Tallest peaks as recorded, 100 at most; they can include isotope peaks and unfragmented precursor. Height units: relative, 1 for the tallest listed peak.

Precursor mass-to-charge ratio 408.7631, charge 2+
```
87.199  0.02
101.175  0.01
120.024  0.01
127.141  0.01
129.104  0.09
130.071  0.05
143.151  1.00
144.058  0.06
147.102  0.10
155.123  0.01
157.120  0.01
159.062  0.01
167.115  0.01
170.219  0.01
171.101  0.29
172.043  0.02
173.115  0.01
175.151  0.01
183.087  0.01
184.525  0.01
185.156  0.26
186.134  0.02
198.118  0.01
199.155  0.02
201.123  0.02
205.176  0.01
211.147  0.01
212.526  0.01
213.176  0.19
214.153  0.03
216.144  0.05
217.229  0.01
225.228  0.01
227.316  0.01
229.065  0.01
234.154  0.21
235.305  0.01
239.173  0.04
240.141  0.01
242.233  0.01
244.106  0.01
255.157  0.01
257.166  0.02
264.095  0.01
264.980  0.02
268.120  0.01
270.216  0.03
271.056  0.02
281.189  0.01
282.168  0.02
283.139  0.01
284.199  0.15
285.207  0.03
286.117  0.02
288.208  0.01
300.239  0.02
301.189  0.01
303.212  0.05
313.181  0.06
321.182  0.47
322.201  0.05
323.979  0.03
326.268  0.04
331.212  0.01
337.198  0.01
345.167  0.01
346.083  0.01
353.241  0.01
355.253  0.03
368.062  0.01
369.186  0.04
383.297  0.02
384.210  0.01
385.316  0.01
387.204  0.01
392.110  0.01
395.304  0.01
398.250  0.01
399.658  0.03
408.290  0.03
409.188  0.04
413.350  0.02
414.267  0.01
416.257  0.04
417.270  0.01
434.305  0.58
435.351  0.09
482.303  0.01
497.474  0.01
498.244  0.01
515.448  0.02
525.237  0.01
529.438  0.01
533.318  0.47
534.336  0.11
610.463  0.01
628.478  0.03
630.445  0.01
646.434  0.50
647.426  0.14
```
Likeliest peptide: GLLVISSK (99%)
Monoisotopic mass: 815.5117 Da; Error: -0.0 ppm; Taxon: Ruminiclostridium cellulolyticum; Precursor neutral mass: 815.512 Da; Residues the ladder does not order: G1-L2, V4-I5, S7-K8
Fragment annotation: 234.154 (y2), 321.182 (y3), 533.318 (y5), 646.434 (y6), 284.199 (b3), 129.104 (y1-H2O), 216.144 (y2-H2O), 416.257 (y4-H2O), 285.207 (b3 M+1)

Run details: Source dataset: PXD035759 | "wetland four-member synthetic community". Recorded for this sample: organism: Ruminiclostridium cellulolyticum + Desulfovibrio vulgaris + Methanospirillum hungatei + Methanosaeta concilii; strain: H10 + Hildenborough + JF-1 + GP6; material: cells (quad-culture cell pellet); medium: modified VM medium with 10 g/L cellulose. Protease for the digest: trypsin. Acquisition details: instrument LTQ Orbitrap Elite, fragmentation HCD.